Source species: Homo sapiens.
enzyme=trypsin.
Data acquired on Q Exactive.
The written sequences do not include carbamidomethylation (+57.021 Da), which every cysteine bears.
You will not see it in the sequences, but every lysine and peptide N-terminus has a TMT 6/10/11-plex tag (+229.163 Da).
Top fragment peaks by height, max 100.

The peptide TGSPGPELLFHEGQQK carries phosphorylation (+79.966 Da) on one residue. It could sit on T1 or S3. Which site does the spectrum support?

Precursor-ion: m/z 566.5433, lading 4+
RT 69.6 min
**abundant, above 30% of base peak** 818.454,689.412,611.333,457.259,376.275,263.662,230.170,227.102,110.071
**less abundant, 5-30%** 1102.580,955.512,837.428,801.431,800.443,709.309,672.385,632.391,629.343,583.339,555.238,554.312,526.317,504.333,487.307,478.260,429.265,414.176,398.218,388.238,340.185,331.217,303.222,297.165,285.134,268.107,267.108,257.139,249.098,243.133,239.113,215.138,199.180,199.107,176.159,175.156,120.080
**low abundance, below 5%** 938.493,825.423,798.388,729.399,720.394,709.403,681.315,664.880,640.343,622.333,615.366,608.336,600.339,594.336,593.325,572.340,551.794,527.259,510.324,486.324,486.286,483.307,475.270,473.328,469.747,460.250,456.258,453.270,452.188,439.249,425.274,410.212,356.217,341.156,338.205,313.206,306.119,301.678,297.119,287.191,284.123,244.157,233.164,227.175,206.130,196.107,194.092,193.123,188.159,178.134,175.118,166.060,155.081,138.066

b1 at 331.217 and b2 at 388.238 can be matched with the modification on S3, but not with it on T1. Site = S3; peptide = TGS(ph)PGPELLFHEGQQK.

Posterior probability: 99%
Explained peaks: 110.071 imm(H), 120.080 imm(F), 155.081 internal-PG, 199.107 internal-PE-CO, 199.180 internal-LL-CO, 215.138 internal-EL-CO, 227.102 internal-PE, 227.175 internal-LL, 230.170 intact tag, 239.113 internal-HE-CO, 243.133 internal-EL, 244.157 y2-NH3^2+, 249.098 internal-HE-H2O, 257.139 internal-FH-CO, 267.108 internal-HE, 284.123 internal-GPE, 285.134 internal-FH, 303.222 a1, 331.217 b1, 338.205 internal-ELL-H2O, 340.185 internal-PEL, 356.217 internal-ELL, 376.275 y1, 388.238 b2, 398.218 internal-LFH, 414.176 internal-FHE, 452.188 internal-HEGQ, 453.270 internal-PELL, 457.259 b3-H3PO4, 469.747 y6-NH3^2+, 478.260 y6^2+, 486.324 y2-H2O, 487.307 y2-NH3, 504.333 y2, 527.259 internal-LFHE, 551.794 y7^2+, 554.312 b4-H3PO4, 555.238 b3, 600.339 internal-PELLF, 608.336 y8^2+, 611.333 b5-H3PO4, 615.366 y3-NH3, 632.391 y3, 664.880 y9^2+, 672.385 y4-NH3, 681.315 a5, 689.412 y4, 709.309 b5, 720.394 y10-H2O^2+, 729.399 y10^2+, 800.443 y5-H2O, 801.431 y5-NH3, 818.454 y5, 837.428 b7-H3PO4, 938.493 y6-NH3, 955.512 y6, 1102.580 y7